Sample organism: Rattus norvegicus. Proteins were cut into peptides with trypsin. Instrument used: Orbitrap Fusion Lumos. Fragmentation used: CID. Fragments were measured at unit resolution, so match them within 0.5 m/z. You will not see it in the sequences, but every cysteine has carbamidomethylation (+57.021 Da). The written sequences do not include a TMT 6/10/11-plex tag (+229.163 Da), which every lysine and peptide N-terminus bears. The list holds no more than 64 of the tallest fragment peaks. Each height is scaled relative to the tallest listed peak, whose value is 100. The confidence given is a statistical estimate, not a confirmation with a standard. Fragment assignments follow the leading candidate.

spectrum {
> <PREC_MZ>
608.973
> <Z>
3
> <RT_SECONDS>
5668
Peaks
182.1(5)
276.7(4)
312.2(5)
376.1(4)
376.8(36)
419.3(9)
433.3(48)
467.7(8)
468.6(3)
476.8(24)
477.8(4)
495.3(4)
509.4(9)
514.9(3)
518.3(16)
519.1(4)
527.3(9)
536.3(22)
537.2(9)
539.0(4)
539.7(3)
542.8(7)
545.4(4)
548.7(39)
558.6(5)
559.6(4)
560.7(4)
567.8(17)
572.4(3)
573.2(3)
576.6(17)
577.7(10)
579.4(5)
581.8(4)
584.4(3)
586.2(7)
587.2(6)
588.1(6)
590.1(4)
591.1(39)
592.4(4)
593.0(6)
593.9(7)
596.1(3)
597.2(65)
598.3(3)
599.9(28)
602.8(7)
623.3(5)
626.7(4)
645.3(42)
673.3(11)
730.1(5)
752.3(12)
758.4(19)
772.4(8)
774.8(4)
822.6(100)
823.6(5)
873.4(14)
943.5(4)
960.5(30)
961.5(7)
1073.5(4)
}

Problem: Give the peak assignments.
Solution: y1 182.1 | y4 536.3 | y5 673.3 | y6 772.4 | y7 873.4 | y8 960.5 | y9 1073.5 | y14(2+) 730.1 | b3 495.3 | b4(2+) 276.7 | b5 623.3 | b5(2+) 312.2 | b6 752.3 | b6(2+) 376.8 | b7(2+) 433.3 | b8(2+) 476.8 | b9(2+) 527.3 | b10(2+) 576.6 | b11(2+) 645.3 | b13(2+) 758.4 | b14(2+) 822.6 | b14(3+) 548.7 | b8-H2O(2+) 467.7 | b10-H2O(2+) 567.8 | b9-H2O(2+) or y4-H2O 518.3 | y8 iso1 961.5

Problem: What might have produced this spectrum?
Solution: HGAGAEISTVHPEQY (0.99)

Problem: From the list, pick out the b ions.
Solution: b3, b4, b5, b6, b7, b8, b9, b10, b11, b13 and b14.

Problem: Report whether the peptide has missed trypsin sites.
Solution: No missed cleavages.

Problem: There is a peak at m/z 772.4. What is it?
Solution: m/z 772.4 is assigned as y6, that is, the last 6 residues (VHPEQY), charge 1+.

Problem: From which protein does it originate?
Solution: Phosphatidylinositol 5-phosphate 4-kinase type-2 gamma (Pip4k2c, O88370), residues 393 to 407.